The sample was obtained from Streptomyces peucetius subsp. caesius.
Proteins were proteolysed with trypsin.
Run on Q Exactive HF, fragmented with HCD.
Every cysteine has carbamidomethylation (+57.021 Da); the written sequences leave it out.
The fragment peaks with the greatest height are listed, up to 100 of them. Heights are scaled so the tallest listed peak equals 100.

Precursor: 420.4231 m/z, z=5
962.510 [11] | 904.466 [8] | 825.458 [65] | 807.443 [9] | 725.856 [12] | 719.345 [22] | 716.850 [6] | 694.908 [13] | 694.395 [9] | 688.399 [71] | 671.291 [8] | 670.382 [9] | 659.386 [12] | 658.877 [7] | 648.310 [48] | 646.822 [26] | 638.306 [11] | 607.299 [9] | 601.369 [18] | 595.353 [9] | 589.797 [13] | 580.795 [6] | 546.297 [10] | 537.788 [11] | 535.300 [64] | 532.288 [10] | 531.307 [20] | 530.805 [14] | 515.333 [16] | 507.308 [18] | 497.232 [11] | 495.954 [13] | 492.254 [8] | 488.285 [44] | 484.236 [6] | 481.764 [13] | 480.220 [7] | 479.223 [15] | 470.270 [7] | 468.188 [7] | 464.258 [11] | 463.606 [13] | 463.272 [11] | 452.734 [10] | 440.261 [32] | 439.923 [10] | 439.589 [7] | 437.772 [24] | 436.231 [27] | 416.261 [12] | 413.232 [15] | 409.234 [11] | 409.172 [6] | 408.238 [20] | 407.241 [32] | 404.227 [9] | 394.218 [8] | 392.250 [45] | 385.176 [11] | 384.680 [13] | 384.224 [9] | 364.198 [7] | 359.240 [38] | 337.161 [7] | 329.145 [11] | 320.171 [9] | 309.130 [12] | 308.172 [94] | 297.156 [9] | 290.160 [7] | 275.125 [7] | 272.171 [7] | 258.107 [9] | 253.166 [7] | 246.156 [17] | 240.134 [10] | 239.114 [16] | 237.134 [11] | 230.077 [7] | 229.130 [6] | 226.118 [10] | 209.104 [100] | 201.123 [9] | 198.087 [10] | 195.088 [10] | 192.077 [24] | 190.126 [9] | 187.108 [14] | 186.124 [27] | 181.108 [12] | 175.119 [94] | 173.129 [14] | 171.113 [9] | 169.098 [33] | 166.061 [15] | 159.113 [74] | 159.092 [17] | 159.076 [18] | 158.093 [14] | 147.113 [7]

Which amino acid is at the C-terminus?
Residue: arginine (R).

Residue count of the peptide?
Its length is 20 residues.

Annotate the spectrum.
  175.119 y1 +R
  246.156 y2 +A
  359.240 y3 +L
  488.285 y4 +E
  601.369 y5 +I
  688.399 y6 +S
  825.458 y7 +H
  413.232 y7^2
  962.510 y8 +H
  481.764 y8^2
  532.288 y9^2 +T
  589.797 y10^2 +D
  646.822 y11^2 +N
  725.856 y13^2 +GT
  484.236 y13^3
  209.104 b2 +AH
  308.172 b3 +V
  407.241 b4 +V
  535.300 b6 +AG
  158.093 y1-17
  229.130 y2-17
  470.270 y4-18
  670.382 y6-18
  807.443 y7-18
  404.227 y7-18^2
  580.795 y10-18^2
  638.306 y11-17^2
  716.850 y13-18^2
  290.160 b3-18
  181.108 a2
  159.076 int(GT)
  171.113 int(VA)
  173.129 int(SI-28)
  201.123 int(SI)
  230.077 int(ND)
  237.134 int(HV)
  239.114 int(TH)
  275.125 int(HH)
  468.188 int(NDTH)

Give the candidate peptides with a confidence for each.
1) AHVVAGIGTNDTHHSIELAR: 0.99

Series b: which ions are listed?
b2, b3, b4 and b6.

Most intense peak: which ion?
m/z 209.104 is assigned as b2, that is, the first 2 residues (AH), charge 1+.

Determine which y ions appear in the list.
y1, y2, y3, y4, y5, y6, y7, y8, y9, y10, y11 and y13.

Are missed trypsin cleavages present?
No missed sites.